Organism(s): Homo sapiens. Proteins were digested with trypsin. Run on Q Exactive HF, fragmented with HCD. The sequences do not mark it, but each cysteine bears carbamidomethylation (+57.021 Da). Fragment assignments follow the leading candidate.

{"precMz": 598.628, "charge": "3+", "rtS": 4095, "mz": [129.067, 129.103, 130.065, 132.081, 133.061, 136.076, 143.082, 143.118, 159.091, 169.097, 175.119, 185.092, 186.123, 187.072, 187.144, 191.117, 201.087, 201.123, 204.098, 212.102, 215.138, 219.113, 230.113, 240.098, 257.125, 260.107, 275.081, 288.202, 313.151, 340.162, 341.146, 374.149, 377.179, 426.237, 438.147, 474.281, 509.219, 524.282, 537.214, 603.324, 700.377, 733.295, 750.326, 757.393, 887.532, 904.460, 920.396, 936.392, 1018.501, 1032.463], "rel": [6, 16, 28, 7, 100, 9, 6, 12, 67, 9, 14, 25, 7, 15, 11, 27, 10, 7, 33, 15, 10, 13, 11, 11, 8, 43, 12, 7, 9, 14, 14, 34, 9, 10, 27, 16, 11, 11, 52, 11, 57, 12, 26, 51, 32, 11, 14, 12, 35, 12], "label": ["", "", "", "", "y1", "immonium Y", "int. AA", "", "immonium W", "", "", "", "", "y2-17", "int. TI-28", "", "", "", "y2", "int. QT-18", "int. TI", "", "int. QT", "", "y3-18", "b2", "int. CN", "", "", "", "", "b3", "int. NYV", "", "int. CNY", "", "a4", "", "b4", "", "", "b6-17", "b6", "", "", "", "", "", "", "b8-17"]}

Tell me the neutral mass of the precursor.
M = (m/z − 1.00728) × 3 = 1792.862 Da.

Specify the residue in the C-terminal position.
Asparagine (N).

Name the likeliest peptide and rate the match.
{"VCNYVNWIQQTIAAN": "99%"}

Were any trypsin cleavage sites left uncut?
There are none.

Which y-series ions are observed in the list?
y1 and y2.

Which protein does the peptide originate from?
Trypsin (P00761, Sus scrofa), residues 217 to 231.